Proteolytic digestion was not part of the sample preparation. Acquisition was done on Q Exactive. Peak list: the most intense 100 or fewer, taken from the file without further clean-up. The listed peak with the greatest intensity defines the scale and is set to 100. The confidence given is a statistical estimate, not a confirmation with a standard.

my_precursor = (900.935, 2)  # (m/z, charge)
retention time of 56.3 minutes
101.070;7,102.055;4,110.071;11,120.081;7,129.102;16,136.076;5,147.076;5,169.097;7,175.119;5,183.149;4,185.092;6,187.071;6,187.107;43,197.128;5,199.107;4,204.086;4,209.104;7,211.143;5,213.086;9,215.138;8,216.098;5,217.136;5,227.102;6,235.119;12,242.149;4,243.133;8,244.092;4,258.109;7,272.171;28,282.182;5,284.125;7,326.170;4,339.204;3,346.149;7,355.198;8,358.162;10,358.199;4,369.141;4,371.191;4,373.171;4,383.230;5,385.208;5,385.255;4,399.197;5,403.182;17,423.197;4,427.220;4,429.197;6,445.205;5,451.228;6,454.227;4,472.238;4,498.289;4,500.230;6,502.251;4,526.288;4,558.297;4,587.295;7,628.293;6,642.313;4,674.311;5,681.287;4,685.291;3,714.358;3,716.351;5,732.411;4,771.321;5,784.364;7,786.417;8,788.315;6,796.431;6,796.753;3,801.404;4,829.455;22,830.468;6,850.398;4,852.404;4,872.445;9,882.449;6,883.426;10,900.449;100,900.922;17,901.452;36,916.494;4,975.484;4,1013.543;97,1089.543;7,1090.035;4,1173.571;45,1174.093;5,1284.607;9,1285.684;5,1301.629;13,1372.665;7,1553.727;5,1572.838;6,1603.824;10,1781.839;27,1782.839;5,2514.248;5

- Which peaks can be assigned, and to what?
  1013.543 y9
1173.571 y10
272.171 y2
829.455 y7
1301.629 y11
358.162 b3
1284.607 y11-NH3
215.138 a2
243.133 b2
258.109 internal DAA
101.070 Imm-Q
587.295 y10²⁺
1372.665 y12
628.293 b6
500.230 b5
429.197 b4
788.315 b7
175.119 y1
136.076 Imm-Y
445.205 internal PPSY
642.313 y11-H2O²⁺
916.494 y8
732.411 y6
385.255 y3
102.055 Imm-E
472.238 a5

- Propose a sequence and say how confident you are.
  LEDAAQC[+57.0215]PSPPSYIPR
ID confidence: 0.99